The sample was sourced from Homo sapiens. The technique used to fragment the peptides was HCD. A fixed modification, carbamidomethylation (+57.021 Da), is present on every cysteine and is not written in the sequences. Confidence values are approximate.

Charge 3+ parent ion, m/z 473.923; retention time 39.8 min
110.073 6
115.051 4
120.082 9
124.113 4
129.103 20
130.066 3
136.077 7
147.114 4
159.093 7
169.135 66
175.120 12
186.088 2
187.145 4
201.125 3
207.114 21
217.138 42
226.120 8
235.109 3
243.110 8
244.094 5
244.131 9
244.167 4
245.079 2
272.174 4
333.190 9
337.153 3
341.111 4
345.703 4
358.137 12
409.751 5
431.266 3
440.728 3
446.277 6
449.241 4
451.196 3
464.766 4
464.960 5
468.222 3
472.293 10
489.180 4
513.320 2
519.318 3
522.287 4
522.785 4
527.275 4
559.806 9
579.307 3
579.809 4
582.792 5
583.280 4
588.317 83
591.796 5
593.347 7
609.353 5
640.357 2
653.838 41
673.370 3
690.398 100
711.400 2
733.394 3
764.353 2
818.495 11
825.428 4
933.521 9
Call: LMGGQDKPFLSAR
Confidence: 0.99
Formula: C62H102N18O18S
Calculated mass: 1418.7340 Da
Cleavages seen: 10 of 12
Protein: Killer cell immunoglobulin-like receptor 3DL2 (KIR3DL2, P43630)
Location: 22-34
Neutral mass: 1418.747 Da
Ion assignments: 175.120: y1 | 333.190: y3 | 446.277: y4 | 593.347: y5 | 690.398: y6 | 345.703: y6^2+ | 818.495: y7 | 409.751: y7^2+ | 933.521: y8 | 559.806: y10^2+ | 588.317: y11^2+ | 653.838: y12^2+ | 673.370: y6-NH3 | 522.287: y9-H2O^2+ | 522.785: y9-NH3^2+ | 579.307: y11-H2O^2+ | 579.809: y11-NH3^2+ | 217.138: a2 | 115.051: int. GG | 186.088: int. GQ | 201.125: int. LS | 243.110: int. GGQ | 244.094: int. QD | 244.131: int. DK | 358.137: int. GGQD | 120.082: Imm-F